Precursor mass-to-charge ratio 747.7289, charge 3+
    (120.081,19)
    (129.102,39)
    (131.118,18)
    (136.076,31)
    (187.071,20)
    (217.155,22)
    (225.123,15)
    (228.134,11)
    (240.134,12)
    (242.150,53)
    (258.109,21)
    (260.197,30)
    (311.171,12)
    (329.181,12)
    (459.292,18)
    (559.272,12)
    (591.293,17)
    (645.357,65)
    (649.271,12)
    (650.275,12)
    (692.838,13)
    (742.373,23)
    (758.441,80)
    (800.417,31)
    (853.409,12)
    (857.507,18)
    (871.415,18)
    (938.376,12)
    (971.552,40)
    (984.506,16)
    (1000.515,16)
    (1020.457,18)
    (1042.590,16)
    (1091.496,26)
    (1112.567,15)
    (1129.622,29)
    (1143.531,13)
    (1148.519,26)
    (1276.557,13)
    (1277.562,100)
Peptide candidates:
1. IQSLKDDPSQSANVLGEAQKL - very high
Modifications: none
Elemental formula: C95H161N27O35
Theoretical neutral mass: 2240.1648 Da
Precursor mass error: +0.0 ppm
Explained intensity: 57%
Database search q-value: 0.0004
Protein match: Immunoglobulin G-binding protein A (spa, P38507)
Measured neutral mass: 2240.165 Da
Stretches of unproven order: I1-Q2, L4-D7, P8-S9, G16-E17, A18-Q19, K20-L21
Fragment annotation: 260.197: y2, 459.292: y4, 645.357: y6, 758.441: y7, 857.507: y8, 971.552: y9, 1042.590: y10, 1129.622: y11, 1000.515: y19 2+, 242.150: b2, 329.181: b3, 800.417: b7, 984.506: b9, 1112.567: b10, 692.838: b13 2+, 742.373: b14 2+, 225.123: b2-NH3, 311.171: b3-H2O, 591.293: b11-H2O 2+, 187.071: internal GE, 258.109: internal GEA

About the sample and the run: Taxonomy: Homo sapiens. Sample conditions: extract: HLA-I bound peptides (immunoprecipitation). Take into account that no protease digestion was applied to these peptides. Note that the data were acquired on Orbitrap Fusion Lumos with HCD fragmentation.